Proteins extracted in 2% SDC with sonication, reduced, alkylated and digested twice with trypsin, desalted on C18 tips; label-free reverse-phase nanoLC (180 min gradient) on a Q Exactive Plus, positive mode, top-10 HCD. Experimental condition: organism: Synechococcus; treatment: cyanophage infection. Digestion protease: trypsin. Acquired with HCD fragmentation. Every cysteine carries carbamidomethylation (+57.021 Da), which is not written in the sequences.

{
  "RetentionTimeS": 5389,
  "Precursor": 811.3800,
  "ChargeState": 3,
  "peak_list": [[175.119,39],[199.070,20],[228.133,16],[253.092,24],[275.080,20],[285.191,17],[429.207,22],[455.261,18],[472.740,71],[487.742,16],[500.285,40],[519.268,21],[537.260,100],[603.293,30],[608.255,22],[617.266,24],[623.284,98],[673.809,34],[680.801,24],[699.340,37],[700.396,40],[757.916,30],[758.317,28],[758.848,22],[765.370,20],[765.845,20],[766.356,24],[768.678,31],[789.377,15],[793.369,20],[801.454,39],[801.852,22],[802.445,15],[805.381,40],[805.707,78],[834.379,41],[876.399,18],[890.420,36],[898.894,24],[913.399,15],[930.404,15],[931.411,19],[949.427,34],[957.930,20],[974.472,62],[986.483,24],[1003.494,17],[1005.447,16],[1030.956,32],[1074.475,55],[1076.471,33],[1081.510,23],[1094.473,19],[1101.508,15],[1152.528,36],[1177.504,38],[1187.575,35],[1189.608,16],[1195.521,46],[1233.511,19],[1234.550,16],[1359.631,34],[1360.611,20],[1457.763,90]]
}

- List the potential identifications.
  KGVSYTEHAVDGDEPGRDAMAAR
Match probability: 0.99
Other candidates: none

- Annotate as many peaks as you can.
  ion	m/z
y1	175.119
b3	285.191
y9 2+	472.740
y5	519.268
y10 2+	537.260
y6-NH3	617.266
y12 2+	623.284
y13 2+	680.801
b7	765.370
y15 2+	765.845
y22 3+	768.678
b15 2+	793.369
prec-H2O 3+	805.381
prec-NH3 3+	805.707
y16 2+	834.379
y17 2+	898.894
y18 2+	949.427
y19 2+	1030.956
y20 2+	1074.475
y22 2+	1152.528
b11	1187.575
b13	1359.631
y13	1360.611